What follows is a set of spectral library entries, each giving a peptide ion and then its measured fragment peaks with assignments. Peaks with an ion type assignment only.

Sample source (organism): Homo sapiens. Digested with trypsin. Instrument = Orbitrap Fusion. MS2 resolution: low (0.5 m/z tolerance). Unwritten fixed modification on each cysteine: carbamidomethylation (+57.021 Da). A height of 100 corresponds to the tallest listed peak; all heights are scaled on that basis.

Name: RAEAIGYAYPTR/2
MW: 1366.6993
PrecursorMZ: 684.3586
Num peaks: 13
129.13 45 a1+
136.17 66 immonium Y
157.07 24 y1-H2O+
175.13 59 y1+
210.16 20 b2-H2O+
340.17 19 b3-NH3+
355.15 18 y3-H2O+
356.22 42 y3-NH3+
524.38 17 b5-NH3+
675.60 100 precursor-H2O++
761.34 16 b7+
1092.55 16 b10+
1211.77 15 y11+
Probability: 0.98